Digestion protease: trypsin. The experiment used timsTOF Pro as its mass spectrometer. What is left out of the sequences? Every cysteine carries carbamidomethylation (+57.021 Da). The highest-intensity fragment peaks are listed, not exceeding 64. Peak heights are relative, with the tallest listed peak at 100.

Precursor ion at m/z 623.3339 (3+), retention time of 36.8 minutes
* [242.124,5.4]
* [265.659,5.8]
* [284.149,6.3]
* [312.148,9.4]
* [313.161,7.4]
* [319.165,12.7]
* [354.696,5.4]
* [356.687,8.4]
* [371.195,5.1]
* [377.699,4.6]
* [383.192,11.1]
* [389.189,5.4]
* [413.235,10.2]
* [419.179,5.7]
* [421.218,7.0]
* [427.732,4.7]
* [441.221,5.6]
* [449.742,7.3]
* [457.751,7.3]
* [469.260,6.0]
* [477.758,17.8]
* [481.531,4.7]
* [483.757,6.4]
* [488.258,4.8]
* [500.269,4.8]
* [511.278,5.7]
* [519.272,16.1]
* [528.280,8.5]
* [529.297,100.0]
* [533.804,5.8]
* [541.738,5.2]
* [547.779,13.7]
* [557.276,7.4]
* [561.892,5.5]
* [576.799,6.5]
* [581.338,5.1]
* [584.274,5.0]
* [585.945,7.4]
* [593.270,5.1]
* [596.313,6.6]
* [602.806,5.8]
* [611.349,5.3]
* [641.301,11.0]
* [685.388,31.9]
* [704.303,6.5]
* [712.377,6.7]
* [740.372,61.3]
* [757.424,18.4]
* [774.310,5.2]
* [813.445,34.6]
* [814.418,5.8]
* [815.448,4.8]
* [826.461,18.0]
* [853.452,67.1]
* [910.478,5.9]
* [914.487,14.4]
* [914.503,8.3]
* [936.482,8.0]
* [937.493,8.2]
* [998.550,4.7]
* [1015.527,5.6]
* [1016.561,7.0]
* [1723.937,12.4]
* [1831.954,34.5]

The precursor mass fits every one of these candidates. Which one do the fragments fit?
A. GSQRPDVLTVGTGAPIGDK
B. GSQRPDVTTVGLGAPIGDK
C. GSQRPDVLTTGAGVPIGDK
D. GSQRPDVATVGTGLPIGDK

C = GSQRPDVLTTGAGVPIGDK. In terms of matched b and y ions, the counts are 10 for A, 6 for B, 13 for C and 5 for D.

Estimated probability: 99%
Fragment ions:
b6-H2O++	312.15
y3	319.17
internal-PIGD	383.19
y10++	457.75
b9++	477.76
b10-H2O++	519.27
b10++	528.28
y5	529.30
b11-H2O++	547.78
y6-NH3	611.35
b6	641.30
y7	685.39
a7	712.38
b7	740.37
y9	813.45
b8	853.45
y10	914.49
b9-H2O	936.48
y11	1015.53
y17	1723.94